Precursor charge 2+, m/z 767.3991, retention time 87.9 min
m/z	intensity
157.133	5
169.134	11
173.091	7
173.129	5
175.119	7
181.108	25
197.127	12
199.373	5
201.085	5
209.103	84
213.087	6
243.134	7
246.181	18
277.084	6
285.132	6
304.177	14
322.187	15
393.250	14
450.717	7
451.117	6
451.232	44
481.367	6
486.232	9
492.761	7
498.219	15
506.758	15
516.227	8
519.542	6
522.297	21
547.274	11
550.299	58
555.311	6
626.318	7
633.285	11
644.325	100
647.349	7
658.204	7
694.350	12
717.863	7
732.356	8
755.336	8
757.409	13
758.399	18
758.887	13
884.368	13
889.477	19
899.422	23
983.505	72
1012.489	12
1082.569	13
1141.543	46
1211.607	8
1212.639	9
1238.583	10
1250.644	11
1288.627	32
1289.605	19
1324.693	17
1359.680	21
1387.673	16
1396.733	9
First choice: HALEVPELPPSTDK isolated at M+1 [0.90]
Elemental formula: C68H109N17O23
Calculated mass: 1531.7882 Da
Backbone bonds with an ion: 8 of 13
Measured neutral mass: 1532.784 Da (M+1 peak)
Order not fixed by the main ion series: H1-A2, P10-K14
Fragment matches: 169.134 (internal-VP-CO), 181.108 (a2), 197.127 (internal-VP), 209.103 (b2), 243.134 (internal-LE), 304.177 (b3-H2O), 322.187 (b3), 451.232 (b4), 498.219 (internal-PPSTD), 547.274 (y5), 550.299 (b5), 626.318 (y6-H2O), 644.325 (y6), 647.349 (b6), 757.409 (y7), 889.477 (b8), 983.505 (y9), 1082.569 (y10), 1211.607 (y11), 1324.693 (y12)
Probable second peptide in the scan: AREEGIENIEFVK (2+, m/z 767.40): 246.181 (y2), 393.250 (y3), 486.232 (b4), 899.422 (b8), 1141.543 (b10)

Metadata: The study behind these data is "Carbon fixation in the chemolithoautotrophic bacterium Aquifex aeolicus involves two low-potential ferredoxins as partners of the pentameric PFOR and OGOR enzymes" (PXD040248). Material from Aquifex aeolicus was analysed. Sample details: strain: VF5; material: cells; medium: SME mineral medium with thiosulfate under H2/CO2; time: late exponential phase; extract: total protein extract (5% SDS), S-Trap digestion. Digestion of the proteins employed trypsin. Fragmentation was carried out by HCD, with Q Exactive as the instrument.